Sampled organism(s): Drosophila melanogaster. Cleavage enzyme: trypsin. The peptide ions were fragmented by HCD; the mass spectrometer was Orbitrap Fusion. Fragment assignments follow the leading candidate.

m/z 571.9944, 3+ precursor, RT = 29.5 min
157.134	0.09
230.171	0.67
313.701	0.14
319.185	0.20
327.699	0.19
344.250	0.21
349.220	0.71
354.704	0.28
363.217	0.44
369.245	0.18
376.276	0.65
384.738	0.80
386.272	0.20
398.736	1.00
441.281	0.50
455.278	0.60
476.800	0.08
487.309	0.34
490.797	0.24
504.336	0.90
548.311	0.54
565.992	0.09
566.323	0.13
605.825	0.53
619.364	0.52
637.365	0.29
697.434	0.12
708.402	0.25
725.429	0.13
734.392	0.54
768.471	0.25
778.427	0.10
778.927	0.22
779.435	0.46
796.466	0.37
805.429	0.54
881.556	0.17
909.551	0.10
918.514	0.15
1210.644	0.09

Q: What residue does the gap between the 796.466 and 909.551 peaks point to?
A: The gap amounts to 113.085; the matching residue is leucine or isoleucine (L/I) at residue mass 113.084.

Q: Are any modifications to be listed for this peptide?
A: Yes. To be listed: a TMT 6/10/11-plex tag on the N-terminus and a TMT 6/10/11-plex tag on K12.

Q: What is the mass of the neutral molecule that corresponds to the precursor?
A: 1712.961 Da, calculated as (m/z − 1.00728) × 3.

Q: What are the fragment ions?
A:
m/z 398.736: b6++
m/z 504.336: y2
m/z 230.171: intact tag
m/z 376.276: y1
m/z 455.278: b7++
m/z 805.429: y5
m/z 548.311: b9++
m/z 734.392: y4
m/z 605.825: b10++
m/z 619.364: y3
m/z 779.435: b6-NH3
m/z 363.217: b5++
m/z 796.466: b6
m/z 487.309: y2-NH3
m/z 637.365: b4-NH3
m/z 354.704: b5-NH3++
m/z 708.402: b5-NH3
m/z 768.471: a6
m/z 490.797: b8++
m/z 386.272: b1
m/z 319.185: b4-NH3++
m/z 327.699: b4++
m/z 881.556: a7
m/z 918.514: y6
m/z 566.323: precursor-NH3+++
m/z 725.429: b5
m/z 697.434: a5
m/z 909.551: b7
m/z 1210.644: b10
m/z 565.992: precursor-H2O+++

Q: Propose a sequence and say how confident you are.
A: (tmt)-RPGNAALADDQK(tmt)
Estimated confidence: secure, 99%

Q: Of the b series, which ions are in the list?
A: b1, b4, b5, b6, b7, b8, b9 and b10.

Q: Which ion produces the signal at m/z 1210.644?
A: Identity of m/z 1210.644: b10 - the first 10 residues (RPGNAALADD), charge 1+.